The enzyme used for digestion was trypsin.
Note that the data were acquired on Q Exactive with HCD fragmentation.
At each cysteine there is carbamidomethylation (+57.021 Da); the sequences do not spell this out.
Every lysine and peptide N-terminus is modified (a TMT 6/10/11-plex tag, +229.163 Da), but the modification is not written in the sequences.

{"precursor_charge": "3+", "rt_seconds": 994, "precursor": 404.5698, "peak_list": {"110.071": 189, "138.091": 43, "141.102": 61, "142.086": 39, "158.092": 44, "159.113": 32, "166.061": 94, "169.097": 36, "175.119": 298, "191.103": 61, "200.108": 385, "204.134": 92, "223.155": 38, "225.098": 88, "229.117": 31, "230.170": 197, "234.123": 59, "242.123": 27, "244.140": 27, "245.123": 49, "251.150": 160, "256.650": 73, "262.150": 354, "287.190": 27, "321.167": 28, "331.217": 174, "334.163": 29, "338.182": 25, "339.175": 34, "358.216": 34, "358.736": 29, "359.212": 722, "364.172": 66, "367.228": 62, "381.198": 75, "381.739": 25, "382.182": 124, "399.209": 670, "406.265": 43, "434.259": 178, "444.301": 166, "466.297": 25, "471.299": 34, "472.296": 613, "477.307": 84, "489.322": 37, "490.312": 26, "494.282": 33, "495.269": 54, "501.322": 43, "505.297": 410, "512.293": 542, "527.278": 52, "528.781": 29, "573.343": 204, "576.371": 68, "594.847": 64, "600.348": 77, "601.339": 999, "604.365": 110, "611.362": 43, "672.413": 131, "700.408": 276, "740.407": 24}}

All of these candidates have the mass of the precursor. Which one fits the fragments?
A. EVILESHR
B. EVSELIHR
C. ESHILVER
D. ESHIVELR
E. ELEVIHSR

Answer: E (ELEVIHSR).

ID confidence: almost certain, 99%
Peak labels: y_1 at 175.119; y_2 at 262.150; y_3 at 399.209; y_3 2+ at 200.108; y_4 at 512.293; y_4 2+ at 256.650; y_5 at 611.362; y_6 at 740.407; b_1 at 359.212; b_2 at 472.296; b_3 at 601.339; b_4 at 700.408; y_1-NH3 at 158.092; y_2-H2O at 244.140; y_2-NH3 at 245.123; y_3-H2O at 381.198; y_3-NH3 at 382.182; y_3-H2O 2+ at 191.103; y_4-H2O at 494.282; y_4-NH3 at 495.269; a_1 at 331.217; a_2 at 444.301; a_3 at 573.343; a_4 at 672.413; int(IH-CO) at 223.155; int(HS) at 225.098; int(EV) at 229.117; int(IH) at 251.150; int(IHS) at 338.182; immonium H at 110.071; whole tag at 230.170